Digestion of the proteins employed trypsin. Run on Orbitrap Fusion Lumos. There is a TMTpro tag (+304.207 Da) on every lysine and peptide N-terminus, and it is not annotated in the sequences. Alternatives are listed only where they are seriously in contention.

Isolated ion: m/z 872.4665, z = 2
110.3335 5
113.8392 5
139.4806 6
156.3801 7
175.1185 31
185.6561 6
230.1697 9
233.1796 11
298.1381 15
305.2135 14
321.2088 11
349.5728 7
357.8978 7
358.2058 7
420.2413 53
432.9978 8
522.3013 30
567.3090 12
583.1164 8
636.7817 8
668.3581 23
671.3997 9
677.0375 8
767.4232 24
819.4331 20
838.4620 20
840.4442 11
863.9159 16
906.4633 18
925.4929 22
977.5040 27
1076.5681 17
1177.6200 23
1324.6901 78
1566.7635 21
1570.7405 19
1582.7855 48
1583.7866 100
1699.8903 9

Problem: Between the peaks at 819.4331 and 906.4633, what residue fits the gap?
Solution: For a gap of 87.0302, the match is serine (S), with residue mass 87.0320.

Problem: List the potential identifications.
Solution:
- DFTVASPAEFVTR, very strong, 99%

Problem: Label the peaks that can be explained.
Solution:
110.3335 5 none
113.8392 5 none
139.4806 6 none
156.3801 7 none
175.1185 31 y1
185.6561 6 none
230.1697 9 none
233.1796 11 none
298.1381 15 int(PAE)
305.2135 14 tag ion
321.2088 11 none
349.5728 7 none
357.8978 7 none
358.2058 7 y3-NH3
420.2413 53 b1
432.9978 8 none
522.3013 30 y4
567.3090 12 b2
583.1164 8 none
636.7817 8 none
668.3581 23 b3
671.3997 9 none
677.0375 8 none
767.4232 24 b4
819.4331 20 y7
838.4620 20 b5
840.4442 11 none
863.9159 16 none
906.4633 18 y8
925.4929 22 b6
977.5040 27 y9
1076.5681 17 y10
1177.6200 23 y11
1324.6901 78 y12
1566.7635 21 none
1570.7405 19 none
1582.7855 48 none
1583.7866 100 none
1699.8903 9 none

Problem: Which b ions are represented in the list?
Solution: b1, b2, b3, b4, b5 and b6.